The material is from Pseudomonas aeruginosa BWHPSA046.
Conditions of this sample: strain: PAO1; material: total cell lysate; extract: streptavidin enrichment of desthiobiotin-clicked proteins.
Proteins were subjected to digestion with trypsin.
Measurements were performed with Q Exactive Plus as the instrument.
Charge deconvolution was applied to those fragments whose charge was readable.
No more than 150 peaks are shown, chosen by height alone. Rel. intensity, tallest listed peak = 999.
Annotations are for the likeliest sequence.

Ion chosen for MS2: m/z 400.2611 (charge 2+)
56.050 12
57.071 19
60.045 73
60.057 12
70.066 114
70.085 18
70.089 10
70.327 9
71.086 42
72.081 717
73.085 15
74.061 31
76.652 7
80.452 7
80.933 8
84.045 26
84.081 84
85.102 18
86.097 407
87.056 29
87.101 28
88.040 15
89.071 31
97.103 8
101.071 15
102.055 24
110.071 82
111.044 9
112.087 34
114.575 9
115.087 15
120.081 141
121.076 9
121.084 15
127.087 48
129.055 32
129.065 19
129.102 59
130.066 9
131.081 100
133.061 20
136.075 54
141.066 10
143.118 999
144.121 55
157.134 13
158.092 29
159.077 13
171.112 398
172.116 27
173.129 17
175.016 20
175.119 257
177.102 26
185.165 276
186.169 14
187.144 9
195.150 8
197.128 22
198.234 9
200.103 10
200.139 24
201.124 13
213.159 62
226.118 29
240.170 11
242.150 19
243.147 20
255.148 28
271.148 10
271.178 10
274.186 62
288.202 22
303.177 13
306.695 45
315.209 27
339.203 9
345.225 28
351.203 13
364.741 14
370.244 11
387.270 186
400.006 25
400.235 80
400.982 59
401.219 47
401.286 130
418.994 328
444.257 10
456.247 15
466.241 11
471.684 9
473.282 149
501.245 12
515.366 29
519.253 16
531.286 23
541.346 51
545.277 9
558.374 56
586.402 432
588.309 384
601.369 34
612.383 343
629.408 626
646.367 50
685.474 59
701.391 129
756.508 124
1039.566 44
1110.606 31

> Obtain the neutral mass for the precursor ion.
A neutral mass of 798.508 Da follows from (m/z − 1.00728) × 2.

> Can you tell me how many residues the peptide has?
Peptide length = 7 residues.

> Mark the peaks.
immonium V = 72.081, immonium V 13C = 73.085, immonium L/I = 86.097, immonium L/I 13C = 87.101, immonium R-NH3 = 112.087, a2 = 143.118, a2 13C = 144.121, y1-NH3 = 158.092, b2 = 171.112, b2 13C = 172.116, y1 = 175.119, int LV-CO = 185.165, int LV-CO 13C = 186.169, int LV = 213.159, b3 = 242.150, int AK[Carbamyl] = 243.147, y4-NH3^2 = 271.178, y2 = 274.186, y5-NH3^2 = 306.695, y5^2 = 315.209, y6^2 = 364.741, y3-NH3 = 370.244, y3 = 387.270, y4-NH3 = 541.346, y4 = 558.374, y5-NH3 = 612.383, y5 = 629.408

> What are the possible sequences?
AVAK[Carbamyl]LVR
Match confidence: 90%

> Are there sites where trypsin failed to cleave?
It has none.

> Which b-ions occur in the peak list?
b2 and b3.

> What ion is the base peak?
The peak at m/z 143.118 is assigned to a2, which represents the first 2 residues (AV), charge 1+, minus CO.